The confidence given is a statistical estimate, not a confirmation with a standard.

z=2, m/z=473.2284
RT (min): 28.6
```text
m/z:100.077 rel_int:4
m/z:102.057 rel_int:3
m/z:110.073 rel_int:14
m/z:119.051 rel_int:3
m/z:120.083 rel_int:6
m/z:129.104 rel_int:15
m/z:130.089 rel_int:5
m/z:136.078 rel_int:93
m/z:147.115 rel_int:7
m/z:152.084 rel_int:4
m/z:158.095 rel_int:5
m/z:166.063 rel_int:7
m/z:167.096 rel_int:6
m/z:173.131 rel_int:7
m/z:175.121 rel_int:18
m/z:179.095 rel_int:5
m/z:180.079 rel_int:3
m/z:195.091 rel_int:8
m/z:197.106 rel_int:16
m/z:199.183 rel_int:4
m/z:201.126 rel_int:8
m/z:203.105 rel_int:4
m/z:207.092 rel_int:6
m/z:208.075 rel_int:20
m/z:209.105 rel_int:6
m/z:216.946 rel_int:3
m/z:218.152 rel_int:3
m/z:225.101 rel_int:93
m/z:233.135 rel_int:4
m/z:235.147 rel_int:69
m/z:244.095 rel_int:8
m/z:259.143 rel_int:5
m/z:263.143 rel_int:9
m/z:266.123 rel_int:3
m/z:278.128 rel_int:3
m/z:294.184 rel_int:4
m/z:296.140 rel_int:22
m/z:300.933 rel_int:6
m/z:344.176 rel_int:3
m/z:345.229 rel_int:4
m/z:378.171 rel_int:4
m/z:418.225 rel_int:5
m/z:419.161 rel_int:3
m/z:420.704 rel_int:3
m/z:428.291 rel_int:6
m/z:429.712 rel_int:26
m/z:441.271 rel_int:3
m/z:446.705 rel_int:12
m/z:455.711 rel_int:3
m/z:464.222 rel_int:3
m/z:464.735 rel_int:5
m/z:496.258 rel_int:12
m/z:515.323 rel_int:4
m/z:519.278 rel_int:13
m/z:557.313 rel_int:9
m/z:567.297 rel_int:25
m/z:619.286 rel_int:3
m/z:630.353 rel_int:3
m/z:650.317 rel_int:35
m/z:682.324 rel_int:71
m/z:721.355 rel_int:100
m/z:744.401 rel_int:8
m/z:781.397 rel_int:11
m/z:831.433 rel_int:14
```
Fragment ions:
721.36 y6
225.10 b2
650.32 y5
429.71 y7++
296.14 b3
175.12 y1
197.11 a2
110.07 imm(H)
519.28 y4
207.09 b2-H2O
418.23 y3
158.10 y1-NH3
464.22 precursor-H2O++
278.13 b3-H2O
344.18 y2-NH3
420.70 y7-H2O++
Putative peptide: SHAMTGWR
Reliability: 99%
Calculated mass: 944.4287 Da
Cleavages seen: 6 of 7
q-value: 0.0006
Observed mass: 944.442 Da
Likely also present: ISNDSPIAK (2+, m/z 472.76): y1 147.12, b2 201.13, y2 218.15, y4 428.29, y5 515.32, y6 630.35, y7 744.40, y8 831.43

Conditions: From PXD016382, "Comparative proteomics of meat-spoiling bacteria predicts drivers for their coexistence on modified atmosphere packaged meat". Recorded for this sample: material: bacterial cells; medium: meat simulation medium; time: exponential growth phase. The protease here was trypsin. Instrument: Q Exactive HF-X (fragmentation by HCD).